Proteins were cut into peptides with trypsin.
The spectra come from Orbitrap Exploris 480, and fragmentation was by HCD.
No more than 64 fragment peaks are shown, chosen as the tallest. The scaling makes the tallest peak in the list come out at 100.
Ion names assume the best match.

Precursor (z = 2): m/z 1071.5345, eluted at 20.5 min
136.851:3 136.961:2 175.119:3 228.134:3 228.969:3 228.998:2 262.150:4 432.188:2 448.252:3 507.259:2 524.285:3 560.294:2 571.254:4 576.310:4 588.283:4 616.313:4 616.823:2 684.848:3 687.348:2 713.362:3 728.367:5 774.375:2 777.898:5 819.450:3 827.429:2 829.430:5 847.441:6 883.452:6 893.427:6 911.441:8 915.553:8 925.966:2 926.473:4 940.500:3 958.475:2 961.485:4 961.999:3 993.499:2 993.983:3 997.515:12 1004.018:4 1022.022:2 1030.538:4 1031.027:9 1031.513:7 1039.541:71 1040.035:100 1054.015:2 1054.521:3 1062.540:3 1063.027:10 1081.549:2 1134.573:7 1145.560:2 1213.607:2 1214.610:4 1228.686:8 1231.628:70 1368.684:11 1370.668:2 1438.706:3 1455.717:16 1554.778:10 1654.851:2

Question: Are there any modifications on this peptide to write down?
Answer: Yes, it carries oxidation on M4.

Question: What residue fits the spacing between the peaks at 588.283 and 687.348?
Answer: Observed 99.065, residue mass 99.068, matched to valine (V).

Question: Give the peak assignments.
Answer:
1040.035,precursor-CH4SO^2+ 13C
1039.541,precursor-CH4SO^2+
1231.628,y12
1455.717,y14
997.515,y10
1368.684,y13
1554.778,y15
1063.027,precursor-NH3^2+
911.441,b9
1134.573,y11
847.441,b9-CH4SO
893.427,b9-H2O
777.898,y15^2+
728.367,y14^2+
616.313,y12^2+
576.310,y5
1214.610,y12-NH3
588.283,b6
262.150,y2
571.254,b6-NH3
961.485,y19-CH4SO^2+
228.134,b3
713.362,y6
1062.540,precursor-H2O^2+
524.285,b6-CH4SO
448.252,y4
1438.706,y14-NH3
684.848,y13^2+
940.500,y9
175.119,y1
774.375,b8
1081.549,b11-CH4SO
687.348,b7
827.429,y16^2+
1213.607,y12-H2O
993.499,y19^2+
1145.560,b11
432.188,int. VAM(+15.99)N

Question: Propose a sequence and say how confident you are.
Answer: {"GVAM(+15.99)NVVSHPHGGGLHQSVSR": "confident"}

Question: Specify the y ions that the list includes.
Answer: y1, y2, y4, y5, y6, y9, y10, y11, y12, y13, y14, y15, y16 and y19.

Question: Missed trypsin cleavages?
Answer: No, none.

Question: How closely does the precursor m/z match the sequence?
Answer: We calculate m/z 1071.5347, so the error is -0.2 ppm.